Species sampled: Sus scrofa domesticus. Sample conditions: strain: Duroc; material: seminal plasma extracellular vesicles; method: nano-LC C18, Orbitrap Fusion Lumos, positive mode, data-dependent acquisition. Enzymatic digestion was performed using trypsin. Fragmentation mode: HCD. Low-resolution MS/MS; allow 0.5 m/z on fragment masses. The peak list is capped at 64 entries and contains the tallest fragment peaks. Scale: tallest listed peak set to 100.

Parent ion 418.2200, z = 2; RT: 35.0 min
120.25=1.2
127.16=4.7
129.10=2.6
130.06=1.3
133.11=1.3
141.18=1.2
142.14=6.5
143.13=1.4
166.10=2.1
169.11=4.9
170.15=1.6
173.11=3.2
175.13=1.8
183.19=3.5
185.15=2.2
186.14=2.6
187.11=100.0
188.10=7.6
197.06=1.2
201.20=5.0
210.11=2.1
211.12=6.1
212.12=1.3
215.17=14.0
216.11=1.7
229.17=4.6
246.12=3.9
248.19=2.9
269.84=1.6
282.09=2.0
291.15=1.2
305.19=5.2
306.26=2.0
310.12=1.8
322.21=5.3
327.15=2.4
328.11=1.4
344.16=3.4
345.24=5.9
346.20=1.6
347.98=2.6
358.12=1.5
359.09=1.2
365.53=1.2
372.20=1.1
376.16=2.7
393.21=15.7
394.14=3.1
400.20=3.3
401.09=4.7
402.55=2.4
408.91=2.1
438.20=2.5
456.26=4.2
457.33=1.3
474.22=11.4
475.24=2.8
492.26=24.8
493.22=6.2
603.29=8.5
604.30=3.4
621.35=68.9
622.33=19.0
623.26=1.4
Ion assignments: y1 +F = 166.10 | y2 +R = 322.21 | y3 +A = 393.21 | y4 +V = 492.26 | y5 +E = 621.35 | b2 +DV = 215.17 | b3 +E = 344.16 | y2-NH3 = 305.19 | y4-H2O = 474.22 | y5-H2O = 603.29 | a2 = 187.11 | y3 iso1 = 394.14 | y4 iso1 = 493.22 | y5 iso1 = 622.33
ID: DVEVARF [99%]
Theoretical neutral mass: 834.4236 Da; Precursor error: +2.2 ppm; Intensity explained: 68%; Bonds covered: 5 of 6; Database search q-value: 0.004; Precursor neutral mass: 834.425 Da; Peptide ends: one end was not made by the enzyme; Residues whose order the peaks leave open: D1-V2